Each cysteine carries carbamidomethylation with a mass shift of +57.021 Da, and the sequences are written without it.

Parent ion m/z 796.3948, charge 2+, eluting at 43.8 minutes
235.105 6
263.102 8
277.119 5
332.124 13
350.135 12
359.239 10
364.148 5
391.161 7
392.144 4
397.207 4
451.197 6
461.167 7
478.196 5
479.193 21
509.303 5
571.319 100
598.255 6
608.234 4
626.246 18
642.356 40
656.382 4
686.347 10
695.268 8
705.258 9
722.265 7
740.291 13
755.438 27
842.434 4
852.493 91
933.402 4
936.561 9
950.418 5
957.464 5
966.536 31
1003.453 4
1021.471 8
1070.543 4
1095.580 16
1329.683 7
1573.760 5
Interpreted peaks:
a2	235.105
b2	263.102
internal-FE	277.119
b3-H2O	332.124
b3	350.135
y3	359.239
internal-SFE	364.148
internal-FEN	391.161
internal-LAPD	397.207
internal-SFEN	478.196
b4-H2O	479.193
y5	571.319
a5	598.255
b5-H2O	608.234
b5	626.246
y6	642.356
b6	740.291
y7	755.438
y8	852.493
b8-NH3	933.402
b8	950.418
y9	966.536
b9-H2O	1003.453
b9	1021.471
y10	1095.580
y12	1329.683
Best candidate: DFSFENPLAPDALR
Est. probability: 99%
PTMs: none | Theoretical neutral mass: 1590.7678 Da | Mass error: +4.5 ppm | Explained intensity: 84% | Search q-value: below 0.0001 | Species: Caulobacter vibrioides | Precursor neutral mass: 1590.775 Da | Residues whose order the peaks leave open: D1-F2, P10-D11, A12-R14

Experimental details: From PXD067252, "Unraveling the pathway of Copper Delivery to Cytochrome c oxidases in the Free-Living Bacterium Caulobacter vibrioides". The sample was sourced from Caulobacter vibrioides NA1000. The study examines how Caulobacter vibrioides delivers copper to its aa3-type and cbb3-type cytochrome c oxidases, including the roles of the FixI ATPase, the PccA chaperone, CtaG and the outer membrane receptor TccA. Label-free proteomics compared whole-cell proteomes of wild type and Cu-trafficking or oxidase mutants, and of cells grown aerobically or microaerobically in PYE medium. Recorded for this sample: strain: NA1000; material: whole cells. Proteolysis was carried out with trypsin. MS used: timsTOF Pro.